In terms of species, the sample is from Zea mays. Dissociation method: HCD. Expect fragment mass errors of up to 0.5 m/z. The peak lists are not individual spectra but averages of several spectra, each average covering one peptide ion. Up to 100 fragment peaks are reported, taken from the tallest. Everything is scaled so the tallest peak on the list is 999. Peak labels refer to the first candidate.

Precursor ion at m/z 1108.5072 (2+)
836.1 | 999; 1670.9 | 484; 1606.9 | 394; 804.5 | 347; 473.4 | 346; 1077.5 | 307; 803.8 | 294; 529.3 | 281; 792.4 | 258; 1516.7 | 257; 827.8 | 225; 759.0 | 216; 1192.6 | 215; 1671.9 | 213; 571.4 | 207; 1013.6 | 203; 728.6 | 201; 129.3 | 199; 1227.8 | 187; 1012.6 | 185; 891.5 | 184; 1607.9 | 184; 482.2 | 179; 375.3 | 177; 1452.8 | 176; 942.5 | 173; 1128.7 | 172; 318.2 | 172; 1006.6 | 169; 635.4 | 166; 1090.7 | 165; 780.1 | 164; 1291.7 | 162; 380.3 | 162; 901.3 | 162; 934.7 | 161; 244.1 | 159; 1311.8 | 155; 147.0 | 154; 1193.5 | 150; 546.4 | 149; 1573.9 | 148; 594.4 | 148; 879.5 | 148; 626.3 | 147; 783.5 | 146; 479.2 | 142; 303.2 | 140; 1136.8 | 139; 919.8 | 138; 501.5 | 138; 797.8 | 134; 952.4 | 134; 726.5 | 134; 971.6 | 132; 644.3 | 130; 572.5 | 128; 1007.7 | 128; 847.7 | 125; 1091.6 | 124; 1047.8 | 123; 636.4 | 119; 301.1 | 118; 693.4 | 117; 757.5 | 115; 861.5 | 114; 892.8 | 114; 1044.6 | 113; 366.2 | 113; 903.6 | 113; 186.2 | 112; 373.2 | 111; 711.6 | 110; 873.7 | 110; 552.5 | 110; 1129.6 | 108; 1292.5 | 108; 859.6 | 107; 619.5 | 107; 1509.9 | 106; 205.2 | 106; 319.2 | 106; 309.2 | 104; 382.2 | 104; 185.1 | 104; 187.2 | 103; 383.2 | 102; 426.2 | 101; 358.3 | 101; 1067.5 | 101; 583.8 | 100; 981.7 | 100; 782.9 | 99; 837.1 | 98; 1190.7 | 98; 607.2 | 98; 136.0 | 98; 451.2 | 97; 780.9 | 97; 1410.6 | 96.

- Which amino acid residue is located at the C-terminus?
  Arginine, i.e. R.

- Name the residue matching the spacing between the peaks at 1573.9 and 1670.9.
  The two peaks differ by 97.0; this matches proline (P), residue mass 97.1.

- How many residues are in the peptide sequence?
  Number of residues: 23.

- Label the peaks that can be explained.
  129.3 → b2
303.2 → y2
375.3 → b4
473.4 → y4
529.3 → b6-NH3
546.4 → b6
571.4 → y5-NH3
626.3 → b7-NH3
759.0 → y15²⁺
792.4 → y7
836.1 → y17²⁺
891.5 → y8
1006.6 → y9
1007.7 → y9+i
1044.6 → y21²⁺
1077.5 → y10
1192.6 → y11
1193.5 → y11+i
1291.7 → y12
1292.5 → y12+i
1516.7 → y15
1573.9 → y16
1670.9 → y17
1671.9 → y17+i

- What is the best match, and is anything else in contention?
  GAVM[+15.9949]GNPGPGAVDADVGM[+15.9949]DAVQR [99%]